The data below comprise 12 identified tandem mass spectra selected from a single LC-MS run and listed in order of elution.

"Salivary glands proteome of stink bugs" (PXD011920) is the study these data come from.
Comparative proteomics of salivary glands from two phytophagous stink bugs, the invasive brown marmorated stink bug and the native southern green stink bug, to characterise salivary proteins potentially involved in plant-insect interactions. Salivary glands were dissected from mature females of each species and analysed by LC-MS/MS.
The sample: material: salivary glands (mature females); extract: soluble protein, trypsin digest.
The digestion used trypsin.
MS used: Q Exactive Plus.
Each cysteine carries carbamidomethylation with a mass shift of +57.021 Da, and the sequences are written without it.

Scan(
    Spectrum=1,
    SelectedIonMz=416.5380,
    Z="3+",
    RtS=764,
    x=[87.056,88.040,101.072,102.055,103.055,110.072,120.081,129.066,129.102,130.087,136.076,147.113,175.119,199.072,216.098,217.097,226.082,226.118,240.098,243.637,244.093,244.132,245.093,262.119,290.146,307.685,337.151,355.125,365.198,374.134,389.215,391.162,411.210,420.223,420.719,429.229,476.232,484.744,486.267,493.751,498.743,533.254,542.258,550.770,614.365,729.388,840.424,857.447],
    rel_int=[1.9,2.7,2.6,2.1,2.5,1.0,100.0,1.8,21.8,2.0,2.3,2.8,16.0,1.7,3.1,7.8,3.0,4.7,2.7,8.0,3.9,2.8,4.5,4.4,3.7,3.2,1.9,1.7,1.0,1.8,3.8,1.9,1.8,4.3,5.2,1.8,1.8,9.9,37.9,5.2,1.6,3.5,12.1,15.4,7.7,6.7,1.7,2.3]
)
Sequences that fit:
- FNEQDKPVDR: very high, 99%
Chemical formula: C53H82N16O19
Observed mass: 1246.592 Da
Explained peaks: 87.056 [Imm-N], 88.040 [Imm-D], 101.072 [Imm-Q], 102.055 [Imm-E], 120.081 [Imm-F], 175.119 [y1], 216.098 [NE-CO internal], 226.082 [NE-H2O internal], 243.637 [y4^2], 244.093 [NE internal], 244.132 [DK internal], 245.093 [b2-NH3], 262.119 [b2], 290.146 [y2], 307.685 [y5^2], 365.198 [y6^2], 374.134 [b3-NH3], 389.215 [y3], 391.162 [b3], 420.223 [y7-H2O^2], 420.719 [y7-NH3^2], 429.229 [y7^2], 484.744 [y8-H2O^2], 486.267 [y4], 493.751 [y8^2], 542.258 [y9-NH3^2], 550.770 [y9^2], 614.365 [y5], 729.388 [y6], 840.424 [y7-NH3], 857.447 [y7]

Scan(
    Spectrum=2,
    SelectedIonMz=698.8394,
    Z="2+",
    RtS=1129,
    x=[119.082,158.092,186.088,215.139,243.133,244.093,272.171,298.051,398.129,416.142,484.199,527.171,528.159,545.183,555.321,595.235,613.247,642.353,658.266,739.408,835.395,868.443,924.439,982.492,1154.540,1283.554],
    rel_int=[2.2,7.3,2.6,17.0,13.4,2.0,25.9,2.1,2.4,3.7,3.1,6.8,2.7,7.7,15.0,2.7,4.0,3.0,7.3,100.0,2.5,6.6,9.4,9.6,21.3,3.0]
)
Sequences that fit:
- IEGDNEPSPSVPR: very high, 99%
Chemical formula: C58H93N17O23
Observed mass: 1395.664 Da
Explained peaks: 158.092 [y1-NH3], 215.139 [a2], 243.133 [b2], 244.093 [NE internal], 272.171 [y2], 416.142 [EGDN internal], 555.321 [y5], 642.353 [y6], 658.266 [b6], 739.408 [y7], 868.443 [y8], 982.492 [y9], 1154.540 [y11]

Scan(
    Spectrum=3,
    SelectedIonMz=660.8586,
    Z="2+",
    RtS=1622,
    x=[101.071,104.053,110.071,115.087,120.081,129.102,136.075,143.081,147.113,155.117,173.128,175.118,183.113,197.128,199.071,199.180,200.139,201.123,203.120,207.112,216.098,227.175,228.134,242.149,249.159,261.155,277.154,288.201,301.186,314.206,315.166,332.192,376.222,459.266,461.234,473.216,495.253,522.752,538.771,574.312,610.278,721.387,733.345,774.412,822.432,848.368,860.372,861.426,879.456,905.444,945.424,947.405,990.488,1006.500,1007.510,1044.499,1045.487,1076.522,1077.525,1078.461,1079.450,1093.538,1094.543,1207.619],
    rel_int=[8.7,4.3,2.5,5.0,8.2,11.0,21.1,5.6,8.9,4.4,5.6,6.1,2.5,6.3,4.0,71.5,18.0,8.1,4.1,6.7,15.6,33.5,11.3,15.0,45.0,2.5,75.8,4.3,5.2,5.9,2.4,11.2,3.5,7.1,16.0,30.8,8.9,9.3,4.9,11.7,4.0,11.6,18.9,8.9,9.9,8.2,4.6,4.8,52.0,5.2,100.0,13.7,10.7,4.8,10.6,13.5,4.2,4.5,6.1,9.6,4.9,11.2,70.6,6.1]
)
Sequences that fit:
- ILSQGTFIEGQK: very high, 99%
Chemical formula: C59H97N15O19
Observed mass: 1319.703 Da
Explained peaks: 101.071 [Imm-Q], 120.081 [Imm-F], 129.102 [y1-H2O], 147.113 [y1], 199.180 [a2], 227.175 [b2], 314.206 [b3], 315.166 [y3-NH3], 332.192 [y3], 461.234 [y4], 495.253 [y9-H2O^2], 538.771 [y10-H2O^2], 574.312 [y5], 721.387 [y6], 822.432 [y7], 879.456 [y8], 990.488 [y9-NH3], 1007.510 [y9], 1076.522 [y10-H2O], 1077.525 [y10-NH3], 1094.543 [y10], 1207.619 [y11]
Apparently also in the isolation window: YLVPDSNDEIR [z=2] - 175.118 [y1], 277.154 [b2], 288.201 [y2], 376.222 [b3], 733.345 [y6], 848.368 [y7], 945.424 [y8], 1044.499 [y9]

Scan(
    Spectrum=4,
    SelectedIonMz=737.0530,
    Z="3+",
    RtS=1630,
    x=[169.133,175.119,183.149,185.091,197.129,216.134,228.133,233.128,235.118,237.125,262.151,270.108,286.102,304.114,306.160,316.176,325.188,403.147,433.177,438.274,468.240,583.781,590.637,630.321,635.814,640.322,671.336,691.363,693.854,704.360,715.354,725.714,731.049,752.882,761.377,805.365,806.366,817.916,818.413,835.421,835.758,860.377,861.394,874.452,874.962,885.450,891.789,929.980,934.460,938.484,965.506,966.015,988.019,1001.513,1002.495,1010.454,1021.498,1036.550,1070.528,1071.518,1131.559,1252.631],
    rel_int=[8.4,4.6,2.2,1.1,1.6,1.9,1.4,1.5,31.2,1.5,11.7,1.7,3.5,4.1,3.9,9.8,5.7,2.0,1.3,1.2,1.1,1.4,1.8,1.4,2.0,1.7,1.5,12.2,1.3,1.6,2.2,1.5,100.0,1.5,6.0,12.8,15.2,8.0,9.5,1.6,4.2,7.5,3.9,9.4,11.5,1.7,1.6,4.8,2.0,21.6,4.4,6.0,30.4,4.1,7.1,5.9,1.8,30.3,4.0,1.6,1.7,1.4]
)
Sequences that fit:
- HPVQLLNQIRPGSQYSESR: very high, 99%
Chemical formula: C95H153N31O30
Observed mass: 2208.137 Da
Explained peaks: 169.133 [PV-CO internal], 175.119 [y1], 197.129 [PV internal], 228.133 [VQ internal], 235.118 [b2], 262.151 [y2], 286.102 [SES-H2O internal], 304.114 [SES internal], 316.176 [b3-H2O], 325.188 [PVQ internal], 438.274 [PVQL internal], 583.781 [y10^2], 640.322 [y11^2], 691.363 [y18^3], 704.360 [y12^2], 731.049 [p-H2O^3], 761.377 [y13^2], 817.916 [y14^2], 818.413 [y14^2 13C], 874.452 [y15^2], 874.962 [y15^2 13C], 929.980 [y16-NH3^2], 938.484 [y16^2], 965.506 [b17-H2O^2], 966.015 [b17-H2O^2 13C], 988.019 [y17^2], 1010.454 [y9], 1036.550 [y18^2]

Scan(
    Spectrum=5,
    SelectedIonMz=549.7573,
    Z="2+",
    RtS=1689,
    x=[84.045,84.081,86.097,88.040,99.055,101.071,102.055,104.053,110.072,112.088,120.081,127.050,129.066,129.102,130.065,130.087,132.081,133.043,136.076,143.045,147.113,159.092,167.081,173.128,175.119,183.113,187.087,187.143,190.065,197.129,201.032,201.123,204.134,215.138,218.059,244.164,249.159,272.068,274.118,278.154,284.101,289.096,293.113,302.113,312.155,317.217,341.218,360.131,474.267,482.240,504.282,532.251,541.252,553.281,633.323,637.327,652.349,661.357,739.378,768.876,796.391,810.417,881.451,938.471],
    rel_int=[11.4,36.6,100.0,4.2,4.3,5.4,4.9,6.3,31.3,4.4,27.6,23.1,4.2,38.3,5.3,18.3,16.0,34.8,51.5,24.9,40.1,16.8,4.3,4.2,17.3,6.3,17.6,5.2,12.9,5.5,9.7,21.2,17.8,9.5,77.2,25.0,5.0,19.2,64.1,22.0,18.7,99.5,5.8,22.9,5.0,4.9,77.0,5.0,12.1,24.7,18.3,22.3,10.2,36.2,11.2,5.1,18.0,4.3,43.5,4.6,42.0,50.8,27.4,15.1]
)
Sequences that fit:
- CGAASVAGFMK: very high, 99%
Chemical formula: C46H75N13O14S2
Observed mass: 1097.500 Da
Explained peaks: 84.081 [Imm-K-NH3], 104.053 [Imm-M], 120.081 [Imm-F], 129.102 [y1-H2O], 130.087 [y1-NH3], 133.043 [a1], 147.113 [y1], 190.065 [a2], 218.059 [b2], 278.154 [y2], 289.096 [b3], 360.131 [b4], 482.240 [y4], 541.252 [p-NH3^2], 553.281 [y5], 652.349 [y6], 739.378 [y7], 810.417 [y8], 881.451 [y9], 938.471 [y10]
Apparently also in the isolation window: DWYEYPPK [z=2] - 244.164 [y2], 302.113 [b2], 341.218 [y3], 504.282 [y4], 633.323 [y5], 796.391 [y6]

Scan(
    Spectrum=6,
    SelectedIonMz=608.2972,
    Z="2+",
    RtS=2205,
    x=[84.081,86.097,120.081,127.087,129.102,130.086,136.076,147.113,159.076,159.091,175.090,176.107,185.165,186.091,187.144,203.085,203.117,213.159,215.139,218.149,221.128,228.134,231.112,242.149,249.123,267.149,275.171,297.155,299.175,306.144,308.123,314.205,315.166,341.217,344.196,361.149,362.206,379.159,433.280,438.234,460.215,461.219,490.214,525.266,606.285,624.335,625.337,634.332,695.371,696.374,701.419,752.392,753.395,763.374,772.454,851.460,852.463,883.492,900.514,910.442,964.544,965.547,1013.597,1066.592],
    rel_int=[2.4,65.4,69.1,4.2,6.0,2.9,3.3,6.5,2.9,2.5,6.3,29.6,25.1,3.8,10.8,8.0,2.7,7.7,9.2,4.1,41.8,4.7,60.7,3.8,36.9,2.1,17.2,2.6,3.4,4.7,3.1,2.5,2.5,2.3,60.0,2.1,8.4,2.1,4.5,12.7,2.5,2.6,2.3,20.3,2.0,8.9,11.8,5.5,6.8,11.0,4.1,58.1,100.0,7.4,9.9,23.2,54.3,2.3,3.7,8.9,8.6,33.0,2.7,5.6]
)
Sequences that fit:
- TGFFEMQTVR: high, 90%
Chemical formula: C54H82N14O16S
Observed mass: 1214.580 Da
Explained peaks: 120.081 [Imm-F], 159.076 [b2], 306.144 [b3], 634.332 [y5], 763.374 [y6], 910.442 [y7]

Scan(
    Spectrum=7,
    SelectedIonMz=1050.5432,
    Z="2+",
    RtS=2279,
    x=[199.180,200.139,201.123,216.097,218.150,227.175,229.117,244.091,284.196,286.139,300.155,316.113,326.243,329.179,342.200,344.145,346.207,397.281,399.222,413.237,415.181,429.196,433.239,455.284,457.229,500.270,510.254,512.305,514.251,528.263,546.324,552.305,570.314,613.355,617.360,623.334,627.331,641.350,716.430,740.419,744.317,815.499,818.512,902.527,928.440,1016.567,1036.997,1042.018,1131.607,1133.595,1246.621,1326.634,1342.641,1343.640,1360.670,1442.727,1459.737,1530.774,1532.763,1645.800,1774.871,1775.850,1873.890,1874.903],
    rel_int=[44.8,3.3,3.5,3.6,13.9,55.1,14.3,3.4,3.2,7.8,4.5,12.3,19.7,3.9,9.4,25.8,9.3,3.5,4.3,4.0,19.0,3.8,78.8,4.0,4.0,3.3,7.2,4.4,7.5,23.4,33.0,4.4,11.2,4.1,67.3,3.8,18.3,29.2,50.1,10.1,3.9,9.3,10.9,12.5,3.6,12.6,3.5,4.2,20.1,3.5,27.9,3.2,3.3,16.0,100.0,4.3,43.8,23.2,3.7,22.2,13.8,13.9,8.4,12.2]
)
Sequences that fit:
- LIVEDAVNDDNSVVALSQAK: very high, 99%
Chemical formula: C89H150N24O34
Observed mass: 2099.072 Da
Explained peaks: 199.180 [a2], 200.139 [y2-H2O], 201.123 [y2-NH3], 216.097 [SQ internal], 218.150 [y2], 227.175 [b2], 229.117 [VE internal], 284.196 [VAL internal], 286.139 [DAV internal], 316.113 [EDA internal], 326.243 [b3], 329.179 [y3-NH3], 342.200 [IVE internal], 344.145 [VED internal], 346.207 [y3], 415.181 [VEDA internal], 433.239 [y4], 455.284 [b4], 457.229 [IVED internal], 546.324 [y5], 552.305 [b5-H2O], 570.314 [b5], 613.355 [a6], 617.360 [y6], 623.334 [b6-H2O], 641.350 [b6], 716.430 [y7], 740.419 [b7], 815.499 [y8], 902.527 [y9], 1016.567 [y10], 1131.607 [y11], 1246.621 [y12], 1343.640 [y13-NH3], 1360.670 [y13], 1459.737 [y14], 1530.774 [y15], 1645.800 [y16]

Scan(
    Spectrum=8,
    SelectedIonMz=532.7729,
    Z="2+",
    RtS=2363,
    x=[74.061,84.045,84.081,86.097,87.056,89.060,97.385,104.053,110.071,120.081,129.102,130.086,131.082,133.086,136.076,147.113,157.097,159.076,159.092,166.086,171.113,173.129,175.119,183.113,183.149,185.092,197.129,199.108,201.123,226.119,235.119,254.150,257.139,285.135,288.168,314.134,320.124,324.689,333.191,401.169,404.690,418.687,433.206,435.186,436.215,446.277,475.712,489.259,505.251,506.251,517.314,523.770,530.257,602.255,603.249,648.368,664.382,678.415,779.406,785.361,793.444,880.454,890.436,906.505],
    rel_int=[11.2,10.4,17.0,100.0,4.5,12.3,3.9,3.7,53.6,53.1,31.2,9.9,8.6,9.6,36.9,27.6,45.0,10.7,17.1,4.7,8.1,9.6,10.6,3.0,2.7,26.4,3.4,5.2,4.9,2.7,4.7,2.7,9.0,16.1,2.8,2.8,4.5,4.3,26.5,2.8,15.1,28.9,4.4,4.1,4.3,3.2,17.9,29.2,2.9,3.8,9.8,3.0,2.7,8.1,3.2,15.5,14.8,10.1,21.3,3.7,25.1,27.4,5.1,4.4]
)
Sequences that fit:
- SPTDFALWK: very high, 99%
Chemical formula: C51H73N11O14
Observed mass: 1063.531 Da
Explained peaks: 74.061 [Imm-T], 84.081 [Imm-K-NH3], 86.097 [Imm-L/I], 120.081 [Imm-F], 129.102 [y1-H2O], 130.086 [y1-NH3], 147.113 [y1], 157.097 [a2], 159.092 [Imm-W], 171.113 [PT-CO internal], 185.092 [b2], 199.108 [PT internal], 314.134 [PTD internal], 333.191 [y2], 401.169 [b4], 435.186 [TDFA internal], 446.277 [y3], 489.259 [y8^2], 517.314 [y4], 523.770 [p-H2O^2], 664.382 [y5], 779.406 [y6], 880.454 [y7]

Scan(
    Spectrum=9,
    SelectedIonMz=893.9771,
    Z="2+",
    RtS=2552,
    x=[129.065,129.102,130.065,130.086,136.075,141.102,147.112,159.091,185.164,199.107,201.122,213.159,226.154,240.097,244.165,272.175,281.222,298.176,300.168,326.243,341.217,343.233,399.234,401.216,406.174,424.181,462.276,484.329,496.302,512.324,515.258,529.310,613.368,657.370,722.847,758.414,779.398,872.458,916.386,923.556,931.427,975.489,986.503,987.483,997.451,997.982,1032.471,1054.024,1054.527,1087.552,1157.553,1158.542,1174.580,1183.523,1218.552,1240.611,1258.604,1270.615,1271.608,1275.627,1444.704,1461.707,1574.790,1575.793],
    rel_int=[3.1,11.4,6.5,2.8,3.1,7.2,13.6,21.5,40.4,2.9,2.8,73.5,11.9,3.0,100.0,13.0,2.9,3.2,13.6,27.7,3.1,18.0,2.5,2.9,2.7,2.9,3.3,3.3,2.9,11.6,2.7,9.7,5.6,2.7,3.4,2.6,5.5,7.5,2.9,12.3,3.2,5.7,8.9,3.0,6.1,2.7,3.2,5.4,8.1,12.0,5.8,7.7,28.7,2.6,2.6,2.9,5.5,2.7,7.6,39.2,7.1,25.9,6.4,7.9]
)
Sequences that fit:
- VIIWTSTNNTQWVPK: very high, 99%
Chemical formula: C83H127N21O23
Observed mass: 1785.940 Da
Explained peaks: 129.102 [y1-H2O], 130.086 [y1-NH3], 147.112 [y1], 159.091 [Imm-W], 185.164 [a2], 213.159 [b2], 226.154 [y2-H2O], 244.165 [y2], 272.175 [IW-CO internal], 300.168 [IW internal], 326.243 [b3], 343.233 [y3], 401.216 [IWT internal], 484.329 [a4], 512.324 [b4], 515.258 [TQWV internal], 529.310 [y4], 613.368 [b5], 657.370 [y5], 722.847 [y12-NH3^2], 758.414 [y6], 872.458 [y7], 986.503 [y8], 1087.552 [y9], 1157.553 [y10-NH3], 1174.580 [y10], 1258.604 [y11-NH3], 1275.627 [y11], 1444.704 [b12], 1461.707 [y12], 1574.790 [y13], 1575.793 [y13 13C]

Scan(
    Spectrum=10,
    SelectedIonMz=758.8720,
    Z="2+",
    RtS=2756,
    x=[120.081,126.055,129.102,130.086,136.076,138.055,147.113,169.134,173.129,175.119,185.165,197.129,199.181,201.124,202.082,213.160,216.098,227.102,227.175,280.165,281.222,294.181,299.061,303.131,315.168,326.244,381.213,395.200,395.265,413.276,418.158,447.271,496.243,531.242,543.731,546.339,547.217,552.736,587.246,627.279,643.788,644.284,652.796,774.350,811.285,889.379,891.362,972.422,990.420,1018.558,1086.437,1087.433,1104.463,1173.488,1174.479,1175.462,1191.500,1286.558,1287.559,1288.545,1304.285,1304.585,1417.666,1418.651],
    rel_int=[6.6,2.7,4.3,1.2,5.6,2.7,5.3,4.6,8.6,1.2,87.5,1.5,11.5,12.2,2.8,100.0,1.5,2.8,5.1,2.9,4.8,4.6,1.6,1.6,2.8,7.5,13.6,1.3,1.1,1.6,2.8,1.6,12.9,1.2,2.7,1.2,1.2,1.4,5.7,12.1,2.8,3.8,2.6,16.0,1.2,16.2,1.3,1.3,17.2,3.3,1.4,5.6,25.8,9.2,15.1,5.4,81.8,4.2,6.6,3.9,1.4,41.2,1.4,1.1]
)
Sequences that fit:
- VLISNTDFMDSFK: very high, 99%
Chemical formula: C68H105N15O22S
Observed mass: 1515.729 Da
Explained peaks: 120.081 [Imm-F], 129.102 [y1-H2O], 130.086 [y1-NH3], 147.113 [y1], 173.129 [IS-CO internal], 185.165 [a2], 199.181 [LI-CO internal], 201.124 [IS internal], 202.082 [SN internal], 213.160 [b2], 216.098 [NT internal], 227.175 [LI internal], 294.181 [y2], 303.131 [SNT internal], 315.168 [ISN internal], 326.244 [b3], 381.213 [y3], 395.265 [b4-H2O], 413.276 [b4], 418.158 [SNTD internal], 496.243 [y4], 543.731 [y9-H2O^2], 552.736 [y9^2], 587.246 [y10-H2O^2], 627.279 [y5], 643.788 [y11-H2O^2], 644.284 [y11-NH3^2], 652.796 [y11^2], 774.350 [y6], 889.379 [y7], 972.422 [y8-H2O], 990.420 [y8], 1087.433 [y9-NH3], 1104.463 [y9], 1173.488 [y10-H2O], 1174.479 [y10-NH3], 1191.500 [y10], 1287.559 [y11-NH3], 1304.585 [y11], 1417.666 [y12]

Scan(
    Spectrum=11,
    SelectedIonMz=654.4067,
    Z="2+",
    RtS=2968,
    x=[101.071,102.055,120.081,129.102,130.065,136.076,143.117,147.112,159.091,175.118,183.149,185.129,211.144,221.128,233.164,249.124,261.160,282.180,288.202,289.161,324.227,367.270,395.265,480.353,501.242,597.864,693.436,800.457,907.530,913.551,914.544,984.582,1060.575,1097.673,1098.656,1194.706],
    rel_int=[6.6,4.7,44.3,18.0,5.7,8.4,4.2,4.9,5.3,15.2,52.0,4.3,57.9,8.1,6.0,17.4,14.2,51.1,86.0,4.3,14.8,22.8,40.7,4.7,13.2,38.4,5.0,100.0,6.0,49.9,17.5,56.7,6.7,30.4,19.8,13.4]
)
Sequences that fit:
- IPLAIGQIVDIR: very high, 99%
Chemical formula: C60H106N16O16
Observed mass: 1306.799 Da
Explained peaks: 101.071 [Imm-Q], 175.118 [y1], 183.149 [a2], 185.129 [LA internal], 211.144 [b2], 282.180 [PLA internal], 288.202 [y2], 324.227 [b3], 367.270 [a4], 395.265 [b4], 597.864 [y11^2], 800.457 [y7], 913.551 [y8], 984.582 [y9], 1097.673 [y10]

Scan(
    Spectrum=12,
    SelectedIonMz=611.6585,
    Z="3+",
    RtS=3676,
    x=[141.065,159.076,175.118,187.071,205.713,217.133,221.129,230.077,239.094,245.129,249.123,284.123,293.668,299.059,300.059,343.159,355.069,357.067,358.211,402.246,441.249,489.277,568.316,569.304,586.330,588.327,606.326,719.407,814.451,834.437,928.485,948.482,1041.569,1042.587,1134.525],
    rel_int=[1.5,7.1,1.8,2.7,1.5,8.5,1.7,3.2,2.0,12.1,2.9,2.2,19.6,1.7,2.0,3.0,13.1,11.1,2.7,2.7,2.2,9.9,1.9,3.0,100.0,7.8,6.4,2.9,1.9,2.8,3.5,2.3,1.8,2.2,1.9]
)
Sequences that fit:
- GEPFITFIDNLPSLNR: very high, 99%
Chemical formula: C84H129N21O25
Observed mass: 1831.954 Da
Explained peaks: 159.076 [a2], 175.118 [y1], 187.071 [b2], 217.133 [PF-CO internal], 221.129 [TF-CO internal], 230.077 [DN internal], 245.129 [PF internal], 249.123 [TF internal], 284.123 [b3], 293.668 [y5^2], 343.159 [IDN internal], 358.211 [PFI internal], 402.246 [y3], 489.277 [y4], 568.316 [y5-H2O], 569.304 [y5-NH3], 586.330 [y5], 606.326 [PFITF internal], 719.407 [PFITFI internal], 928.485 [y8], 1041.569 [y9]